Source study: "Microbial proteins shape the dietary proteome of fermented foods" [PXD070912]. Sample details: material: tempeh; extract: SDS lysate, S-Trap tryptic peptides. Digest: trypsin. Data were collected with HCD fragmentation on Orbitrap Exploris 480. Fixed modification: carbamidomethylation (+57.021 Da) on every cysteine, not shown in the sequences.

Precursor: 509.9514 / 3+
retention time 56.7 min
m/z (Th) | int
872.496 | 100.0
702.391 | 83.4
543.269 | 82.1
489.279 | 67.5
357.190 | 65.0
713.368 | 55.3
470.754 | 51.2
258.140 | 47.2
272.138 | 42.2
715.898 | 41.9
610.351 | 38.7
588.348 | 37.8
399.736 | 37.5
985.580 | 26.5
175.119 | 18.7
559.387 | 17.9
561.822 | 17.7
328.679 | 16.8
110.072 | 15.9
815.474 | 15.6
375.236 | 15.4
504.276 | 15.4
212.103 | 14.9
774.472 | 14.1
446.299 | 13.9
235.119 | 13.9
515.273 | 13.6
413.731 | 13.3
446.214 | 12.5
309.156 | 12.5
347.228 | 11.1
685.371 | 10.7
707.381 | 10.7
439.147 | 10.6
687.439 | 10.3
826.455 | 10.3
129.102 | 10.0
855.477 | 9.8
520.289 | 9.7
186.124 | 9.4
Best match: PPNPHIGINVNSIR
Probability: 0.99
PTMs: none; Molecular formula: C67H110N22O19; Calculated mass: 1526.8318 Da; Intensity explained: 83%; Backbone bonds with an ion: 11 of 13; Observed mass: 1526.832 Da; Specificity: one end was not made by the enzyme; Order taken from the database: P2-N3, S12-I13
Fragment annotation:
- 110.072: imm H
- 175.119: y1
- 212.103: internal PN
- 235.119: internal PH
- 272.138: b5^2
- 309.156: b3
- 328.679: b6^2
- 357.190: b7^2
- 375.236: y3
- 413.731: b8^2
- 446.214: internal PNPH
- 470.754: b9^2
- 489.279: y4
- 504.276: precursor-NH3^3
- 515.273: a5
- 520.289: b10^2
- 543.269: b5
- 561.822: y10^2
- 588.348: y5
- 610.351: y11^2
- 702.391: y6
- 707.381: y13-NH3^2
- 713.368: b7
- 715.898: y13^2
- 815.474: y7
- 826.455: b8
- 855.477: y8-NH3
- 872.496: y8
- 985.580: y9